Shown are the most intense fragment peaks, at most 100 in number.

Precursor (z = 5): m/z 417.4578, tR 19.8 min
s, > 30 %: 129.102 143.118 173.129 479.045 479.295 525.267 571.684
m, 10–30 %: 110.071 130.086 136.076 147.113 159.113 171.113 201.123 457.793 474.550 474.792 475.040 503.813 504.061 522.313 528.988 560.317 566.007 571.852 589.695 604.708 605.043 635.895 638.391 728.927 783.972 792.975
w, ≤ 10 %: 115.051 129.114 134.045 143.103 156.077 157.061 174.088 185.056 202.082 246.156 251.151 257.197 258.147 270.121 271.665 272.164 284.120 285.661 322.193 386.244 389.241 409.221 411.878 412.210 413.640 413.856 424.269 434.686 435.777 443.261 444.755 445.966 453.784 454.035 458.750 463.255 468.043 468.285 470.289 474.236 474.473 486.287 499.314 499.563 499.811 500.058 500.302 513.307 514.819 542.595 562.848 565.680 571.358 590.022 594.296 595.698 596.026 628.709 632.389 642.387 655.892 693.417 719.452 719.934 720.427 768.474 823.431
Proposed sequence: AVTVKKADKVEQRKLLEK
Estimated probability: 99%
PTMs: none
Monoisotopic mass: 2082.2525 Da
Matched intensity: 39%
Backbone bonds with an ion: 12 of 17
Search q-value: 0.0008
Protein match: T-complex protein 1 subunit eta (CCT7, Q99832)
Species: Homo sapiens
Precursor neutral mass: 2082.253 Da
Explained peaks: 147.113 y_1, 389.241 y_3, 457.793 y_7(2+), 522.313 y_8(2+), 571.852 y_9(2+), 635.895 y_10(2+), 424.269 y_10(3+), 693.417 y_11(2+), 728.927 y_12(2+), 486.287 y_12(3+), 792.975 y_13(2+), 528.988 y_13(3+), 571.684 y_14(3+), 604.708 y_15(3+), 638.391 y_16(3+), 171.113 b_2, 272.164 b_3, 565.680 b_15(3+), 129.102 y_1-H2O, 130.086 y_1-NH3, 258.147 y_2-H2O, 513.307 y_8-H2O(2+), 562.848 y_9-H2O(2+), 719.934 y_12-H2O(2+), 783.972 y_13-H2O(2+), 143.118 a_2, 413.856 prec-H2O(5+), 443.261 int KKAD, 129.114 imm. R, 605.043 y_15(3+) M+1

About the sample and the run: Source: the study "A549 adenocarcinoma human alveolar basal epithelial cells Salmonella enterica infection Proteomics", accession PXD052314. The study covers Escherichia coli and Homo sapiens. Conditions of this sample: strain: A549; material: cells. The analysis was done without digesting the sample with a protease. For these measurements the instrument was Orbitrap Exploris 480 and fragmentation was done by HCD.